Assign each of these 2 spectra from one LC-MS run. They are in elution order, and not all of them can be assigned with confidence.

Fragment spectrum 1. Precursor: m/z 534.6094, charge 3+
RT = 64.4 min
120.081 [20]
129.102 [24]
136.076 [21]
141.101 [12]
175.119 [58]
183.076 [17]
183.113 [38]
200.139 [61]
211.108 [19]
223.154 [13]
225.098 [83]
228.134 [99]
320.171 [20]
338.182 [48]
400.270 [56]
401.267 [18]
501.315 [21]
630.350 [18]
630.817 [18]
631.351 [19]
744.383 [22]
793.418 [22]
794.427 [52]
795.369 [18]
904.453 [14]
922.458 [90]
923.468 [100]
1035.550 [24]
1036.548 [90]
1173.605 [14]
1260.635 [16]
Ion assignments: none
What it could be: unassigned
Observed mass: 1600.806 Da

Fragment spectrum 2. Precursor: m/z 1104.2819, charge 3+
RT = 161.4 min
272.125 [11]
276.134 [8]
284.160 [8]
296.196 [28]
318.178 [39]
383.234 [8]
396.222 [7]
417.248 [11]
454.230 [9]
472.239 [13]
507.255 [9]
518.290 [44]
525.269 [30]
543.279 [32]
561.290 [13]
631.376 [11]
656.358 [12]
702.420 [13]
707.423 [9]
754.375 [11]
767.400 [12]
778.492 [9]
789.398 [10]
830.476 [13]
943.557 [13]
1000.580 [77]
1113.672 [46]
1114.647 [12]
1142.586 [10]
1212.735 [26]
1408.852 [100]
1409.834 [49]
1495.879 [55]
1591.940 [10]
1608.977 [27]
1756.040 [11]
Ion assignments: none
What it could be: no peptide assigned
Observed mass: 3309.824 Da

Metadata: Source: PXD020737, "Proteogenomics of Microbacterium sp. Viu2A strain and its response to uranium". Species sampled: Microbacterium sp. Proteins separated briefly by SDS-PAGE, excised as polyacrylamide bands, trypsin-digested; peptides analysed by nanoLC-MS/MS on a Q Exactive HF with a 180-min gradient. Enzyme: trypsin. Measured on Q Exactive HF.